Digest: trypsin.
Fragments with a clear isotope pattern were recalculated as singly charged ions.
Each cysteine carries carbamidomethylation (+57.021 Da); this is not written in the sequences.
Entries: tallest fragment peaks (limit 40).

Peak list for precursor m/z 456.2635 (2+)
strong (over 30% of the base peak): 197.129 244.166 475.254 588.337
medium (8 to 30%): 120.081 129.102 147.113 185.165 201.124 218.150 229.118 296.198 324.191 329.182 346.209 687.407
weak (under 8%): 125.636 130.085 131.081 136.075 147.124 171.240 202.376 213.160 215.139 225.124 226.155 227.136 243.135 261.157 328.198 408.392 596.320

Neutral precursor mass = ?
Take the m/z, subtract 1.00728, multiply what remains by 2, and you get 910.512 Da.

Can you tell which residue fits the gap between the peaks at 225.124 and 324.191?
A difference of 99.067 is observed; it matches valine (V), residue mass 99.068.

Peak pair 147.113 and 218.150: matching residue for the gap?
Peak-to-peak difference 71.037; matches alanine (A), residue mass 71.037.

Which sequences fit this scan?
[Gln->pyro-Glu]-QLVLEQAK (prob. 0.99)

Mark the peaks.
y1 147.113
y2 218.150
y3 346.209
y4 475.254
y5 588.337
y6 687.407
b2 225.124
b3 324.191
y1-H2O 129.102
y1-NH3 130.085
y2-NH3 201.124
y3-H2O 328.198
y3-NH3 329.182
a2 197.129
a3 296.198
int. LV-CO 185.165
int. LV 213.160
int. LE-CO 215.139
int. LE 243.135

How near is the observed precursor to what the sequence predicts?
Using the theoretical m/z of 456.2635, one obtains an error of +0.1 ppm.

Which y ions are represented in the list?
y1, y2, y3, y4, y5 and y6.

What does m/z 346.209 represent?
m/z 346.209 corresponds to y3, i.e. the last 3 residues (QAK), charge 1+.

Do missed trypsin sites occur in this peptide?
No missed cleavages.